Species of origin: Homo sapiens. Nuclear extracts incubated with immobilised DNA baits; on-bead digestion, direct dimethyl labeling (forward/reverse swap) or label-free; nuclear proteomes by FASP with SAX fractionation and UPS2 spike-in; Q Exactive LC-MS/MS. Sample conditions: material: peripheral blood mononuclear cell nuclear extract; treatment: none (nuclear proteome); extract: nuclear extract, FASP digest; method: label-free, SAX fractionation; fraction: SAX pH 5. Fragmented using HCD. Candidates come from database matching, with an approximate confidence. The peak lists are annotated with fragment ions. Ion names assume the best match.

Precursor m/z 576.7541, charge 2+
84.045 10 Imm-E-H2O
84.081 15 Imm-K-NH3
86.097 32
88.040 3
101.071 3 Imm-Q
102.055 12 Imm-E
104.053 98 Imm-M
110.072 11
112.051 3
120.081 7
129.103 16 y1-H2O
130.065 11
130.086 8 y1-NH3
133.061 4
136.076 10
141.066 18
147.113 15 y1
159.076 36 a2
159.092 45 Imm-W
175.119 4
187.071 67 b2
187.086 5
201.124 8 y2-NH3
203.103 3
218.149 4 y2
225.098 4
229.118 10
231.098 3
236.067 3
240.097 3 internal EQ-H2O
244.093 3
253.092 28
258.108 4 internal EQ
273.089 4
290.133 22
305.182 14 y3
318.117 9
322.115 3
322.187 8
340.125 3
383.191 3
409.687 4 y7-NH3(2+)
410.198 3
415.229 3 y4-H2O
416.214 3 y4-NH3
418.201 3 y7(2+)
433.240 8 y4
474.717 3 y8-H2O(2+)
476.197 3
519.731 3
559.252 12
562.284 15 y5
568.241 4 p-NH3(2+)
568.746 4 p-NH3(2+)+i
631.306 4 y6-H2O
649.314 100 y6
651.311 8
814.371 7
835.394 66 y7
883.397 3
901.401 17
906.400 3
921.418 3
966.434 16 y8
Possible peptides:
#1 GEMWSEQSAK | 0.99
Modified residues: none | Calculated mass: 1151.4917 Da | Explained intensity: 68% | Backbone bonds with an ion: 8 of 9 | Precursor neutral mass: 1151.494 Da